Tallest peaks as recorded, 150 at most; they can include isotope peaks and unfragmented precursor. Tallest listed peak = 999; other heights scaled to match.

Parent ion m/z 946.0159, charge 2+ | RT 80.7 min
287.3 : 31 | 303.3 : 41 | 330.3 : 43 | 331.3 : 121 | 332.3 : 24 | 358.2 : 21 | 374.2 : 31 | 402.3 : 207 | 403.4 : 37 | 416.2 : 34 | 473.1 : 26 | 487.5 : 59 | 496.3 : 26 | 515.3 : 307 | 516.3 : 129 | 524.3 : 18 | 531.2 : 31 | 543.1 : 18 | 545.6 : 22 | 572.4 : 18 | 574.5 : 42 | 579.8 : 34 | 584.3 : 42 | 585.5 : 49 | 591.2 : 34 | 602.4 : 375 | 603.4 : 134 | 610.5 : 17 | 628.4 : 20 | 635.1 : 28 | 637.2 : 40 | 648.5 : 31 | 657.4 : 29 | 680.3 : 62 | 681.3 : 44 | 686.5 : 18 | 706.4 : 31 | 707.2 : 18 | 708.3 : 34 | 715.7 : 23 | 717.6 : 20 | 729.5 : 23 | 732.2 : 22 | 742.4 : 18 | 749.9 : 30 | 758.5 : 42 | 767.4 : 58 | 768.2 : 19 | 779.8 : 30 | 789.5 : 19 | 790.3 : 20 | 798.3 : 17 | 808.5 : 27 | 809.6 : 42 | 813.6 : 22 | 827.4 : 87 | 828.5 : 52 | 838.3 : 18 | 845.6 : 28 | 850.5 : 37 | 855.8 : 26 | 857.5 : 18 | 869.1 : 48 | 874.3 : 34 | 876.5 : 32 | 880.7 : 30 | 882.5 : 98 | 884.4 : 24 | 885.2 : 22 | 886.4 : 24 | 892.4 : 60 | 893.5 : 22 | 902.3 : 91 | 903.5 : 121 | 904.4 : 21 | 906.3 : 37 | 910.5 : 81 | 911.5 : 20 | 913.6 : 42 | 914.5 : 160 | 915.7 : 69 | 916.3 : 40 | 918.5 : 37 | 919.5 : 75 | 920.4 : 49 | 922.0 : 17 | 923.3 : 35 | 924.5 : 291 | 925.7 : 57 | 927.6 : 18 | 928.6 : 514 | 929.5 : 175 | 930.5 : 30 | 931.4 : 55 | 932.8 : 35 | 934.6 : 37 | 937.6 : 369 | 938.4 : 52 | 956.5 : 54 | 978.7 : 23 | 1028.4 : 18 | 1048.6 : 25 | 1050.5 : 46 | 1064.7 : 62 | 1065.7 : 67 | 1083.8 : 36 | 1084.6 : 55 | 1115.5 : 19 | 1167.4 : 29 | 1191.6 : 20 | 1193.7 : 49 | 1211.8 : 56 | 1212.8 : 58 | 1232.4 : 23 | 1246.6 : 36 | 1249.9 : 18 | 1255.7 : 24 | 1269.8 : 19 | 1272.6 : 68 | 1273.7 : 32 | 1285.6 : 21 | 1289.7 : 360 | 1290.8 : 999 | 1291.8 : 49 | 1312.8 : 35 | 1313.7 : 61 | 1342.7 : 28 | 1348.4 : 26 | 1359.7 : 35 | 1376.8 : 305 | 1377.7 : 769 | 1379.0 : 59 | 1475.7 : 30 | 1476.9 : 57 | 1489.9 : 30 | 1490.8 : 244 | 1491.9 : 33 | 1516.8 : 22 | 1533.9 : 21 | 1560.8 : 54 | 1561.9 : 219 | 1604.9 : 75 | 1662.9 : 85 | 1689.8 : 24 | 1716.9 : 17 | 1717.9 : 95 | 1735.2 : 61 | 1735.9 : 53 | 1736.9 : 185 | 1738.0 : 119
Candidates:
1. (tmt)-TALSPQQQQTYGAIR - confident, 99%
Chemical formula: C79[13C]4H136N23[15N]O26 | Precursor error: +0.5 ppm | Explained intensity: 28% | Cleavages seen: 10 of 14 | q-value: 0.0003 | Source protein: Mechanosensitive cation channel TMEM63A (Tmem63a, Q91YT8) | Taxon: Mus musculus | Precursor neutral mass: 1890.017 Da
Matched peaks: y4 416.2, y6 680.3, y7 808.5, y9 1064.7, y11 1289.7, y12 1376.8, y14 1560.8, b1 331.3, b2 402.3, b3 515.3, b4 602.4, b6 827.4, b8 1083.8, b9 1211.8, b10 1312.8, b14 1716.9, y8-H2O 918.5, y8-NH3 919.5, y11-NH3 1272.6, y12-NH3 1359.7, b8-H2O 1065.7, b9-H2O 1193.7, a1 303.3, a2 374.2, a3 487.5, a4 574.5, b2 iso1 403.4, b3 iso1 516.3, b4 iso1 603.4, b6 iso1 828.5, y8-NH3 iso1 920.4, y11-NH3 iso1 1273.7

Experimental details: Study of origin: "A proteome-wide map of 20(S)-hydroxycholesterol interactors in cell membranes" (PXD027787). The sample was prepared from Mus musculus. Recorded for this sample: strain: NIH3T3; material: cell lysate; extract: biotinylated 20(S)-hydroxycholesterol probe pulldown; method: TMT6plex labelling, real-time search. The peptides come from proteins digested with trypsin. The spectra were recorded with CID fragmentation. The fragment scans are low resolution (about ±0.5 m/z).